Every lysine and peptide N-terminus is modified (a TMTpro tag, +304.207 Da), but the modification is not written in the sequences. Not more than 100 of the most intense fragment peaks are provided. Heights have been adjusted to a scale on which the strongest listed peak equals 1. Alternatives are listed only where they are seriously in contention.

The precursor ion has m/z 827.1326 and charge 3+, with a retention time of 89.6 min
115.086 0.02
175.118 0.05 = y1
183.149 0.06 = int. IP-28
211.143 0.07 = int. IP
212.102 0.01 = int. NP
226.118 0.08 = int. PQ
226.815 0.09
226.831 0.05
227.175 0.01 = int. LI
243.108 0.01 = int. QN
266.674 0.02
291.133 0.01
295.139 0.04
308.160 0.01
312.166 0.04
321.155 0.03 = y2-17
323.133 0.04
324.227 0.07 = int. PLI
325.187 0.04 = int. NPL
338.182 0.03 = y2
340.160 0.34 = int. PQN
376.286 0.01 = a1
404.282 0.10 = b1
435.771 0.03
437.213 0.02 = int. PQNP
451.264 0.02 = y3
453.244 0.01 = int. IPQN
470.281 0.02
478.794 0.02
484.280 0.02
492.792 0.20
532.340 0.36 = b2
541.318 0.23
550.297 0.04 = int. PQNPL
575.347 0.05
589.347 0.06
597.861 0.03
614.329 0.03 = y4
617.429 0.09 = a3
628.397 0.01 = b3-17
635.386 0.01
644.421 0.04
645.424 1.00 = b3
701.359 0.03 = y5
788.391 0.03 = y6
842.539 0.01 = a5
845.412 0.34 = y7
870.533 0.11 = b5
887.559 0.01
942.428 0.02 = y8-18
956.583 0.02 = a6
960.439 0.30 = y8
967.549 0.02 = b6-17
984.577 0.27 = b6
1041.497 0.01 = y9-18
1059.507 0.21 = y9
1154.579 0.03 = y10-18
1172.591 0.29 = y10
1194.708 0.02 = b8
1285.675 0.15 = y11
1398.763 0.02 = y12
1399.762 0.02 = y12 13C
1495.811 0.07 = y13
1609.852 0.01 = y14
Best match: VQIPQNPLILVDGSSYLYR 99%
PTMs: only the fixed ones | Chemical formula: C108[13C]7H184N26[15N]2O32 | Error: -1.9 ppm | Explained intensity: 81% | Cleavages seen: 17 of 18 | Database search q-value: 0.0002 | Precursor neutral mass: 2478.376 Da

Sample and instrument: Cleaved with trypsin. The instrument in this experiment was Orbitrap Fusion Lumos.